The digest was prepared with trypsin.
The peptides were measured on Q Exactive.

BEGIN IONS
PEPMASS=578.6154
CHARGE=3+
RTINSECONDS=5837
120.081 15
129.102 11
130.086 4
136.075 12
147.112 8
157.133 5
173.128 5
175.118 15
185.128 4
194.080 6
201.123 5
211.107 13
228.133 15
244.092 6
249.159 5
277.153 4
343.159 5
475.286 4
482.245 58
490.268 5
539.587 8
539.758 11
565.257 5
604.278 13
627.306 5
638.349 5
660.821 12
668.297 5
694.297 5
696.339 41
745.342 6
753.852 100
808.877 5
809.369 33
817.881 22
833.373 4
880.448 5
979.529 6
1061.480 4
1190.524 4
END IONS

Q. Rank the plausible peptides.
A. VQDALEDLREMQMR
How sure: 99%

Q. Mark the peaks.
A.
mz,ion
753.852,y_12^2
482.245,y_7^2
696.339,y_11^2
809.369,y_13-17^2
817.881,y_13^2
175.118,y_1
228.133,b_2
211.107,b_2-17
604.278,y_9^2
660.821,y_10^2
539.758,y_8^2
745.342,y_12-17^2
244.092,int. QD
694.297,y_5
343.159,b_3
565.257,y_4
808.877,y_13-18^2
157.133,int. AL-28
1190.524,y_9-17
185.128,int. AL
1061.480,y_8-17
833.373,y_6-17

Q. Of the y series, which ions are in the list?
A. y1, y4, y5, y7, y8, y9, y10, y11, y12 and y13.